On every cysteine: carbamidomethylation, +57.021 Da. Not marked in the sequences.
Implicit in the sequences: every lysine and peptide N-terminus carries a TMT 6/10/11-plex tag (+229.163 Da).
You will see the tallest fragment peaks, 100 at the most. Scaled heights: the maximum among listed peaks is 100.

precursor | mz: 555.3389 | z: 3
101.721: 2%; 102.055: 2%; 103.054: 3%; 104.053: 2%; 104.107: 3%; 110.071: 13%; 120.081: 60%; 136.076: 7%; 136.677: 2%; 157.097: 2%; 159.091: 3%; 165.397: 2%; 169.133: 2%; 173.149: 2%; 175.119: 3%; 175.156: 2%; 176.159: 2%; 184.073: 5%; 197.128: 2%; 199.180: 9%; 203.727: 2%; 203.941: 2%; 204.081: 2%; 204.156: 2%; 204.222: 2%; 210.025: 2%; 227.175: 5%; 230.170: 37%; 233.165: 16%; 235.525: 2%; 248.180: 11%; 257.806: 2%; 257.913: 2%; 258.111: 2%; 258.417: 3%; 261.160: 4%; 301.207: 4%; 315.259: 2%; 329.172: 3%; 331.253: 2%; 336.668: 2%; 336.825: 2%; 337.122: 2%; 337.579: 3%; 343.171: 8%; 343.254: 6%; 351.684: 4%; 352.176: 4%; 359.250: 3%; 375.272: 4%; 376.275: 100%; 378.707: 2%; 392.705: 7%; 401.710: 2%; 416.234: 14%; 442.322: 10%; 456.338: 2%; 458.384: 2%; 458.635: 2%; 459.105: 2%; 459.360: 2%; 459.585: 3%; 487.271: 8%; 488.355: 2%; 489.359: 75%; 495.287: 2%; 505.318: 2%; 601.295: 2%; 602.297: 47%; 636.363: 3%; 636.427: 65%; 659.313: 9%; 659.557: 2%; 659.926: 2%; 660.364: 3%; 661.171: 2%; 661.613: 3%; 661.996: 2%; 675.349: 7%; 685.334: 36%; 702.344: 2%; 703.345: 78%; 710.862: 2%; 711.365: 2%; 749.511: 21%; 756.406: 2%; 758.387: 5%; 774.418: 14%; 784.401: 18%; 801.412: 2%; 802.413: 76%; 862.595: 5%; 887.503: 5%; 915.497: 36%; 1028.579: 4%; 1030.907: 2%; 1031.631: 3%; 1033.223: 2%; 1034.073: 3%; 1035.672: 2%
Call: ADADTVLLFLK
Certainty: 0.99
Alternative assignments: none
Chemical formula: C72[13C]8H132N14[15N]2O21; Calculated mass: 1662.9962 Da; Matched intensity: 77%; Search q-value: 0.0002; Protein match: Sacsin (Sacs, Q9JLC8); Species: Mus musculus; Neutral mass: 1662.995 Da; Order not shown by the fragments: none
Matched peaks:
m/z 376.275: y1
m/z 489.359: y2
m/z 636.427: y3
m/z 749.511: y4
m/z 862.595: y5
m/z 301.207: b1
m/z 416.234: b2
m/z 487.271: b3
m/z 602.297: b4
m/z 703.345: b5
m/z 802.413: b6
m/z 915.497: b7
m/z 1028.579: b8
m/z 359.250: y1-NH3
m/z 685.334: b5-H2O
m/z 784.401: b6-H2O
m/z 675.349: a5
m/z 774.418: a6
m/z 887.503: a7
m/z 199.180: int LL-CO
m/z 227.175: int LL
m/z 233.165: int LF-CO
m/z 261.160: int LF
m/z 120.081: imm(F)
m/z 230.170: tag ion

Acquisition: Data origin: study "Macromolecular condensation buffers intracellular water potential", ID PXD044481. organism=Mus musculus. Sample conditions: material: primary lung fibroblasts; tmt channels: control, hypoosmotic, hyperosmotic, low temperature, high temperature (duplicates) mixed in one run. Proteins were digested with trypsin. Note that the data were acquired on Q Exactive with HCD fragmentation.